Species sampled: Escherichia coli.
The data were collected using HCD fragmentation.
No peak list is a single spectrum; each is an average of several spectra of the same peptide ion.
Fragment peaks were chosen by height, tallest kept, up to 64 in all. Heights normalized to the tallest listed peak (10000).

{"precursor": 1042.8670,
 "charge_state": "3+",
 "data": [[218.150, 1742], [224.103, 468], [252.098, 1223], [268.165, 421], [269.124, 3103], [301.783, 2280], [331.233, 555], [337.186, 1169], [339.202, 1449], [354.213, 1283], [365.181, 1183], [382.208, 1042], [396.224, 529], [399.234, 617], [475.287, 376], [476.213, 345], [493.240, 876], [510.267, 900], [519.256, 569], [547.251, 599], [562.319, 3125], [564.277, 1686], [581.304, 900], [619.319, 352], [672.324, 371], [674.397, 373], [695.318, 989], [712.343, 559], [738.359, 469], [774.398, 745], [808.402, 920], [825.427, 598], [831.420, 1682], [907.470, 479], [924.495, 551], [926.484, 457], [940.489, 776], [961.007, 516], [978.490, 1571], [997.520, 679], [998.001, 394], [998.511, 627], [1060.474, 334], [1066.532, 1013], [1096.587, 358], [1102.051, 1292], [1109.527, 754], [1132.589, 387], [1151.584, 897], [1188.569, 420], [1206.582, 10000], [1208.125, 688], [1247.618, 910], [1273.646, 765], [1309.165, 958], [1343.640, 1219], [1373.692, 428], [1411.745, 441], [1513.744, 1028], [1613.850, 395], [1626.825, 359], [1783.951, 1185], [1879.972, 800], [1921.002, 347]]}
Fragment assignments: y2 +AK at 218.150 | y3 +L at 331.233 | y5 +GS at 475.287 | y6 +S at 562.319 | y8 +PD at 774.398 | y9 +G at 831.420 | y10 +F at 978.490 | y11 +M at 1109.527 | y12 +P at 1206.582 | y13 +H at 1343.640 | y13^2 at 672.324 | y15 +GL at 1513.744 | y16 +L at 1626.825 | y19 +GPV at 1879.972 | y19^2 at 940.489 | y20^2 +D at 998.001 | y21^2 +H at 1066.532 | y22^2 +A at 1102.051 | y23^2 +V at 1151.584 | y24^2 +L at 1208.125 | y25^2 +M at 1273.646 | y26^2 +A at 1309.165 | b3 +NGP at 269.124 | b4 +L at 382.208 | b5 +Q at 510.267 | b6 +A at 581.304 | b7 +M at 712.343 | b8 +L at 825.427 | b9 +V at 924.495 | b11 +AH at 1132.589 | b12 +D at 1247.618 | b16 at 1613.850 | b18 +GL at 1783.951 | b19 +H at 1921.002 | b19^2 at 961.007 | y12-H2O at 1188.569 | b3-NH3 at 252.098 | b4-NH3 at 365.181 | b5-NH3 at 493.240 | b6-NH3 at 564.277 | b7-NH3 at 695.318 | b8-NH3 at 808.402 | b9-NH3 at 907.470 | a4 at 354.213 | int(GPL) at 268.165 | int(PLQ) at 339.202 | int(GPLQ) at 396.224 | y20^2+i at 998.511
Proposed peptide: NGPLQAMLVAHDGPVLGLHPMFGPDSGSLAK - secure, 99%
PTMs: none | Elemental formula: C139H220N38O40S2 | Theoretical neutral mass: 3125.5790 Da | Share of listed intensity explained: 85% | Bond coverage: 22 of 30 | From protein: T-protein (tyrA, P07023) | Stretches of unproven order: N1-P3, G13-V15, G17-L18, P24-D25, G27-S28, A30-K31